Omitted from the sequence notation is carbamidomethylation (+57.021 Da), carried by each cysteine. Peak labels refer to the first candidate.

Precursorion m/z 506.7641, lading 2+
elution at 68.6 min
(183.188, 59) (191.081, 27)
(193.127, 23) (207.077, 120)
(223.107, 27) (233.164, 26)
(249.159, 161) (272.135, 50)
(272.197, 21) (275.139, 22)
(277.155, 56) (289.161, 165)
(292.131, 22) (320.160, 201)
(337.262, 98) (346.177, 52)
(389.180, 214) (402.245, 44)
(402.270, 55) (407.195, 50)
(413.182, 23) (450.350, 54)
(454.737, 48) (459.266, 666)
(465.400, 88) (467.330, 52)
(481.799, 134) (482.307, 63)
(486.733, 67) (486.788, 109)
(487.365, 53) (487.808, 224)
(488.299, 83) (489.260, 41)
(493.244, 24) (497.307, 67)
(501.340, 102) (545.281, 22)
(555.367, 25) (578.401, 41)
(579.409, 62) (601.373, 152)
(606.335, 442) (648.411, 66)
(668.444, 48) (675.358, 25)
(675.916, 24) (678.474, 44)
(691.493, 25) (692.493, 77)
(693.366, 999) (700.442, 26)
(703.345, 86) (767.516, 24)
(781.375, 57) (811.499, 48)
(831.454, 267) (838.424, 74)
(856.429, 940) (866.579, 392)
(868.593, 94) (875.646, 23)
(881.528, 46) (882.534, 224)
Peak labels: 289.16 (y(3)) | 402.25 (y(4)) | 459.27 (y(5)) | 606.34 (y(6)) | 693.37 (y(7)) | 856.43 (y(8)) | 320.16 (b(2)) | 407.20 (b(3)) | 272.14 (y(3)-17) | 675.36 (y(7)-18) | 389.18 (b(3)-18) | 292.13 (SFG internal)
Ranking:
- [Carbamyl]-IYSFGLGGR	99%
Mods: carbamylation on the N-terminus; Elemental formula: C46H69N13O13; Calculated mass: 1011.5138 Da; Precursor error: -0.1 ppm; Backbone bonds with an ion: 6 of 8; Organism: Homo sapiens

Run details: Sample: Homo sapiens. The sample: strain: BT-474; material: cultured breast cancer cells; extract: full proteome, hydrophilic strong anion exchange fractionation; fraction: 3. Cleavage enzyme: trypsin. Peptide fragmentation: HCD.